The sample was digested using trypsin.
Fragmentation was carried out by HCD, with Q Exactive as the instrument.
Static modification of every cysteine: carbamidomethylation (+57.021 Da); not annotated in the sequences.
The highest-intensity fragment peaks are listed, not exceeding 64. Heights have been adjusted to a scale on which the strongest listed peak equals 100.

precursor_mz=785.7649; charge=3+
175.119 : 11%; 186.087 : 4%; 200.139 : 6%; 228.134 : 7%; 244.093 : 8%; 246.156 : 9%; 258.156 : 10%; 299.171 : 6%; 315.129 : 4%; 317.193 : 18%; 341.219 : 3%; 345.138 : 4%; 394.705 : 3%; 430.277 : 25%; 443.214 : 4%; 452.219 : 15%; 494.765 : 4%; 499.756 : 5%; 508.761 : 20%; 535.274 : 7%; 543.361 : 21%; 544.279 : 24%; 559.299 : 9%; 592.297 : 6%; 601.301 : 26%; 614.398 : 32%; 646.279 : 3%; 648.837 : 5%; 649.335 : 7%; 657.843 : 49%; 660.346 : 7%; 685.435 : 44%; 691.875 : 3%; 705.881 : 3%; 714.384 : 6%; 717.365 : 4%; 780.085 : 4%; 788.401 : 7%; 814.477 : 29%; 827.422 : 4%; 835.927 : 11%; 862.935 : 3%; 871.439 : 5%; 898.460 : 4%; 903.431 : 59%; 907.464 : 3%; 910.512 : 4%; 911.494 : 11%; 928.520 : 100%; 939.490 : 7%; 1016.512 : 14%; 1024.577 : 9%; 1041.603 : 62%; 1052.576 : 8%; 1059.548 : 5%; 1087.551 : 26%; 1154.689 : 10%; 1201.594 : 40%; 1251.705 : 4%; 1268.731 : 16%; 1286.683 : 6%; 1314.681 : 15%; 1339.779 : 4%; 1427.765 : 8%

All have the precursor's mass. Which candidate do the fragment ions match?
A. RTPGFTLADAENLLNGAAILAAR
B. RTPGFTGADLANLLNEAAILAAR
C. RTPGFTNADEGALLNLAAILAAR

B, peptide RTPGFTGADLANLLNEAAILAAR.

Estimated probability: 99%
Peak assignments:
928.520  y9
1041.603  y10
903.431  b9
657.843  b13^2
685.435  y7
1201.594  b12
614.398  y6
814.477  y8
1087.551  b11
601.301  b12^2
430.277  y4
544.279  b11^2
543.361  y5
508.761  b10^2
317.193  y3
1268.731  y12
452.219  b9^2
1314.681  b13
1016.512  b10
835.927  b16^2
911.494  y9-17
175.119  y1
258.156  b2
1154.689  y11
246.156  y2
1024.577  y10-17
559.299  b5
244.093  internal NE
1427.765  b14
649.335  b13-17^2
788.401  b8
228.134  internal NL
535.274  b11-18^2
660.346  b6
299.171  internal LAN
1286.683  a13
592.297  b12-18^2
200.139  internal NL-28
714.384  b14^2
871.439  b17^2
648.837  b13-18^2
499.756  b10-18^2
827.422  b16-17^2
186.087  internal AN
717.365  b7
443.214  b9-18^2
780.085  p-17^3
1251.705  y12-17
1339.779  y13
910.512  y9-18
315.129  internal NEA
345.138  internal TGAD
862.935  b17-17^2
341.219  internal NLL
394.705  b8^2